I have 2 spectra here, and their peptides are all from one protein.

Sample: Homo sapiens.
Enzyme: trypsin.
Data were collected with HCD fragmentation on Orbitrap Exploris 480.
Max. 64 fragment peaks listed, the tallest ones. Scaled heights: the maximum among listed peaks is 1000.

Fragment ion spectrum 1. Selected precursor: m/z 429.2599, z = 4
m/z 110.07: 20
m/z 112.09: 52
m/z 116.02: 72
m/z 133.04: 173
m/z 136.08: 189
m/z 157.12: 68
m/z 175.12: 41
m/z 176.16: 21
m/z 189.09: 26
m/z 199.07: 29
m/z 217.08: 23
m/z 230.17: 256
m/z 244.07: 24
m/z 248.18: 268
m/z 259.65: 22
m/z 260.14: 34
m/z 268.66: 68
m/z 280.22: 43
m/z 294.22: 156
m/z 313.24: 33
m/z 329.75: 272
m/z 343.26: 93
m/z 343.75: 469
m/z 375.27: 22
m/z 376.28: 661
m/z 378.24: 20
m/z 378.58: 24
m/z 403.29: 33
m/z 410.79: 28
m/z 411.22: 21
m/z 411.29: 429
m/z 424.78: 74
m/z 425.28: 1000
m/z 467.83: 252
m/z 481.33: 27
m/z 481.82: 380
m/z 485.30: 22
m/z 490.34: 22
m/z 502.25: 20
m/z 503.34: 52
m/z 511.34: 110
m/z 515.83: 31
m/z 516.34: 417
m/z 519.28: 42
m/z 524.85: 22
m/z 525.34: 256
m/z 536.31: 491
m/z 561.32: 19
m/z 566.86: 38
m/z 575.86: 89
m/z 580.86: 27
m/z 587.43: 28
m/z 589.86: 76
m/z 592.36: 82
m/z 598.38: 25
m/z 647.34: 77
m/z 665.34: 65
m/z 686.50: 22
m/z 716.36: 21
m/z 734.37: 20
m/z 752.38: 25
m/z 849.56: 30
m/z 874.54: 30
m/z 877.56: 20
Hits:
1) (+229.16)-K(+229.16)VYLSEC(+57.02)K(+229.16)	firm
Labelled peaks:
133.04: imm. C(cam)
136.08: imm. Y
189.09: internal-SE-CO
199.07: internal-SE-H2O
217.08: internal-SE
230.17: cleaved tag
260.14: y2-NH3++
268.66: y2++
294.22: b1++
343.75: b2++
376.28: y1
425.28: b3++
481.82: b4++
516.34: b5-H2O++
519.28: y2-NH3
525.34: b5++
536.31: y2
580.86: b6-H2O++
587.43: b1
589.86: b6++
647.34: y3-H2O
665.34: y3
734.37: y4-H2O
752.38: y4
849.56: b3

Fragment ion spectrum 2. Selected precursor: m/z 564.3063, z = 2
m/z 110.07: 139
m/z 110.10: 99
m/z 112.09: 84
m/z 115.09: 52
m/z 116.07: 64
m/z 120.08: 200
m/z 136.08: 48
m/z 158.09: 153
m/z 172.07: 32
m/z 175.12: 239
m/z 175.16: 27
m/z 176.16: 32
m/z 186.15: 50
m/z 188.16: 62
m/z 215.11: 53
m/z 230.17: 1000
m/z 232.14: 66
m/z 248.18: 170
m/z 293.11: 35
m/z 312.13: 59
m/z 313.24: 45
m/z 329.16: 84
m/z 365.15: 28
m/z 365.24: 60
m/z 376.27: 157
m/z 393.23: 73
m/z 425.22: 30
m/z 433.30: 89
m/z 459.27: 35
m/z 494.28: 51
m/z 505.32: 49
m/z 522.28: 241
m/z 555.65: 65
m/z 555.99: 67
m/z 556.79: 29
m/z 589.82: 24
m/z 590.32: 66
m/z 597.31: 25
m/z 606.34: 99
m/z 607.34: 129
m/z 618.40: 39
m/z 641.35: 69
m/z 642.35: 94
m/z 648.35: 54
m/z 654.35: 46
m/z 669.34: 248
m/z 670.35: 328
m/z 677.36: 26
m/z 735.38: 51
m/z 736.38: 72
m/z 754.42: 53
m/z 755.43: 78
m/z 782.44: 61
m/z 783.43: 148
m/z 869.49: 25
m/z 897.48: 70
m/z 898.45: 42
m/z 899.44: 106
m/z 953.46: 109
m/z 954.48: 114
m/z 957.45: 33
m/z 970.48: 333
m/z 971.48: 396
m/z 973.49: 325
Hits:
1) (+229.16)-YEFLNGR	firm
Labelled peaks:
112.09: imm. R-NH3
120.08: imm. F
136.08: imm. Y
158.09: y1-NH3
175.12: y1
215.11: y2-NH3
230.17: cleaved tag
232.14: y2
329.16: y3-NH3
365.24: a1
393.23: b1
459.27: y4
494.28: a2
522.28: b2
606.34: y5
641.35: a3
669.34: b3
735.38: y6
782.44: b4

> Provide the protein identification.
Plasminogen (PLG, P00747).

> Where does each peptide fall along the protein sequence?
KVYLSECK (97-104), YEFLNGR (732-738).

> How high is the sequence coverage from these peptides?
2% coverage, from 15 of 810 residues.